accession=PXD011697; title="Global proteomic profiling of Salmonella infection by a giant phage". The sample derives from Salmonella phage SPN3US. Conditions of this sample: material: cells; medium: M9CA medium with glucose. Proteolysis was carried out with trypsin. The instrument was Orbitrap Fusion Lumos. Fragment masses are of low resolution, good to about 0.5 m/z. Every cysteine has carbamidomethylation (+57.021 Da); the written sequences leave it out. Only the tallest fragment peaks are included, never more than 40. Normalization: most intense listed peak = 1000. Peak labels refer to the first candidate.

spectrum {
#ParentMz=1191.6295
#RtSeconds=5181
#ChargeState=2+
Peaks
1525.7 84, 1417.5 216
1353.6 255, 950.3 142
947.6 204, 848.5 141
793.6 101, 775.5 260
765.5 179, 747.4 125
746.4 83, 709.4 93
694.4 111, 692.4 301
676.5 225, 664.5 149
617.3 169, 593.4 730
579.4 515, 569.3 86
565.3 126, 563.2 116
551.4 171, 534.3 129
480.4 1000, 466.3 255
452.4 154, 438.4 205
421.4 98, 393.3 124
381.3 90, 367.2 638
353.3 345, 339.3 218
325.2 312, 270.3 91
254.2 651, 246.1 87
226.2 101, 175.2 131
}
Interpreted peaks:
175.2,y1
246.1,y2
393.3,y3
617.3,y5
746.4,y6
950.3,y8
1417.5,y12
709.4,y12(2+)
254.2,b3
353.3,b4
466.3,b5
579.4,b6
692.4,b7
793.6,b8
775.5,b8-18
947.6,b10-18
226.2,a3
325.2,a4
438.4,a5
551.4,a6
664.5,a7
765.5,a8
Peptide: VPGVLLLTATPEQLGM[Oxidation]ESHFAR
Est. probability: 0.99
Alternative assignments: none close
PTMs: oxidation on M16
Formula: C106H172N28O32S
Share of listed intensity explained: 52%
Bonds covered: 13 of 21